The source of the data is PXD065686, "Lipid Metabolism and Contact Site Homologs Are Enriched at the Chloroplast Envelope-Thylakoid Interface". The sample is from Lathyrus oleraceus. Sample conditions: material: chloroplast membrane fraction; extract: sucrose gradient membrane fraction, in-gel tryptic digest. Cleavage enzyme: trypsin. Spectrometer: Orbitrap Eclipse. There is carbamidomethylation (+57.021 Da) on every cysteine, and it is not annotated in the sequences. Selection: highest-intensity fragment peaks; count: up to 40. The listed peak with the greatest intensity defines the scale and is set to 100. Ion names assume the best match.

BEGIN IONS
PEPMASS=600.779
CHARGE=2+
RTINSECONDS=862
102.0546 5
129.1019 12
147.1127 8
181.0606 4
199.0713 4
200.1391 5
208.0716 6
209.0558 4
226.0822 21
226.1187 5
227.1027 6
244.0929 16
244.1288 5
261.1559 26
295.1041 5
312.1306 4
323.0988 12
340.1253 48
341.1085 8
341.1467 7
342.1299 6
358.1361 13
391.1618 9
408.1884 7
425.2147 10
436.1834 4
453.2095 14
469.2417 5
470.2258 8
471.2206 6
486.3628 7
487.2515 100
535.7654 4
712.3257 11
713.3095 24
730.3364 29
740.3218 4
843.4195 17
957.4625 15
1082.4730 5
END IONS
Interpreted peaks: 102.0546 = a_1, 129.1019 = y_1-H2O, 147.1127 = y_1, 226.0822 = b_2-H2O, 227.1027 = int PE, 244.0929 = b_2, 244.1288 = y_2-NH3, 261.1559 = y_2, 340.1253 = b_3-H2O, 341.1085 = b_3-NH3, 341.1467 = int QDP, 342.1299 = int DPE, 358.1361 = b_3, 453.2095 = b_4-H2O, 469.2417 = y_4-H2O, 470.2258 = y_4-NH3, 471.2206 = b_4, 487.2515 = y_4, 712.3257 = y_6-H2O, 713.3095 = y_6-NH3, 730.3364 = y_6, 843.4195 = y_7, 957.4625 = y_8
Likeliest peptide: ENNLQDPENK, secure, 99%
Mods: none
Theoretical neutral mass: 1199.5418 Da
Intensity explained: 81%
Bond coverage: 6 of 9
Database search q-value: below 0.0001
Stretches of unproven order: E1-N2, Q5-D6, P7-E8